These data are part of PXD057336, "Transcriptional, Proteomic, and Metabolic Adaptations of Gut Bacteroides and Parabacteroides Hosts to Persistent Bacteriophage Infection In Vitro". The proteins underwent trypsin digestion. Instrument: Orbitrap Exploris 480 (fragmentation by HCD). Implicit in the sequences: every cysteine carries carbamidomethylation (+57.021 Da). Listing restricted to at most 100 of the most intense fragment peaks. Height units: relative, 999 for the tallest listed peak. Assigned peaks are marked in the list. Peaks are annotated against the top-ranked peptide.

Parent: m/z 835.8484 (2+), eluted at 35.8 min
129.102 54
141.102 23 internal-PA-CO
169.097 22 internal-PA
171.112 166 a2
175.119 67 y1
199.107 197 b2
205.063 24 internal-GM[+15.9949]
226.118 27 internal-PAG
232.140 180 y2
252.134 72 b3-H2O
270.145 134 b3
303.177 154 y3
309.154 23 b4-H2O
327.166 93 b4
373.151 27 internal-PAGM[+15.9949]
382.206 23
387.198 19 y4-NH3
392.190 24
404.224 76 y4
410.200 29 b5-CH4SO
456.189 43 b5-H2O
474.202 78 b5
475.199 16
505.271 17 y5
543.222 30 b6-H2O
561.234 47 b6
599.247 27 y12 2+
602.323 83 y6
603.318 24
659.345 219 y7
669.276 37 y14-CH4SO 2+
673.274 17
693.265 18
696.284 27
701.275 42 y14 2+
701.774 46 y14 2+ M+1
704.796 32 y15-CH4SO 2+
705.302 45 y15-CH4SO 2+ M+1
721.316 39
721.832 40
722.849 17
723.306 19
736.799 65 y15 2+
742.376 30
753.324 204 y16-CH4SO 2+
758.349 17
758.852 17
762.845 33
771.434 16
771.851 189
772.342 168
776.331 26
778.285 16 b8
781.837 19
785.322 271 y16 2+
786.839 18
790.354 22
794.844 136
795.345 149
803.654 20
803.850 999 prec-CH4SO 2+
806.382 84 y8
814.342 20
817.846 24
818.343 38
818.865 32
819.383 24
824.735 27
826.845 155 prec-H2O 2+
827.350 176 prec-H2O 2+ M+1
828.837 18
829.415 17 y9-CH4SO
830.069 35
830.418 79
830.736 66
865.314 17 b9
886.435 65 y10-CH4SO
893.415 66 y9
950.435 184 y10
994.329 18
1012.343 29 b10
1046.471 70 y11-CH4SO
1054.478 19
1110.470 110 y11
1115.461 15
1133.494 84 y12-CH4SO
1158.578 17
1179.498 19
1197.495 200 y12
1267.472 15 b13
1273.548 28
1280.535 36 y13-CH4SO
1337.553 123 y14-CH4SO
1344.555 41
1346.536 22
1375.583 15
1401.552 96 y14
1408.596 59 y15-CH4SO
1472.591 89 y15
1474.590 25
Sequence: TPAGM[+15.9949]SCGSM[+15.9949]GPTTAGR
Est. probability: 99%
Mods: oxidation on M5 and oxidation on M10
Chemical formula: C63H107N21O26S3
Calculated mass: 1669.6858 Da
Bond coverage: 16 of 16
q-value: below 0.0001